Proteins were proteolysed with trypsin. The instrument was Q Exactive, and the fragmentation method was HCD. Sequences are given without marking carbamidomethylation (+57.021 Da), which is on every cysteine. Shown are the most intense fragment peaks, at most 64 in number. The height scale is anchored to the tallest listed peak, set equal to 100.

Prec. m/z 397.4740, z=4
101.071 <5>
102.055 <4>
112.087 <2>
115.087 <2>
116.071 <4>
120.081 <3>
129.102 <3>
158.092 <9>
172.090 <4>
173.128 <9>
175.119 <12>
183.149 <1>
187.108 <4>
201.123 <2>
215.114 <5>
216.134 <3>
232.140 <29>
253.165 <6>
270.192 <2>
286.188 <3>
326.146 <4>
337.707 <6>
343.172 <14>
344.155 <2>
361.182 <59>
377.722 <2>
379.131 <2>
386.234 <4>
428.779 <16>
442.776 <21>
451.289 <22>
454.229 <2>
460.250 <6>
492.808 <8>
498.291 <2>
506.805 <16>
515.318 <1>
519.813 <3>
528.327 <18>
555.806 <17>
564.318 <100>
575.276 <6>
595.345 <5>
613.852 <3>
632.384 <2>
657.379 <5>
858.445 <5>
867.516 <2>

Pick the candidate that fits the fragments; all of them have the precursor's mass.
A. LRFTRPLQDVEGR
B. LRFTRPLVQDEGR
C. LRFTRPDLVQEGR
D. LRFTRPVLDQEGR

LRFTRPLQDVEGR, labeled A. Matched b and y ions stand at 12 for A, 8 for B, 7 for C and 7 for D.

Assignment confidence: firm, 99%
Matched peaks:
175.119	y1+ +R
232.140	y2+ +G
361.182	y3+ +E
460.250	y4+ +V
575.276	y5+ +D
270.192	b2+ +LR
337.707	b5++ +FTR
386.234	b6++ +P
442.776	b7++ +L
506.805	b8++ +Q
564.318	b9++ +D
613.852	b10++ +V
158.092	y1-NH3+
215.114	y2-NH3+
343.172	y3-H2O+
344.155	y3-NH3+
172.090	y3-H2O++
253.165	b2-NH3+
657.379	b5-NH3+
377.722	b6-NH3++
867.516	b7-NH3+
498.291	b8-NH3++
555.806	b9-NH3++
454.229	PLQD internal
101.071	immonium Q
102.055	immonium E
112.087	immonium R-NH3
120.081	immonium F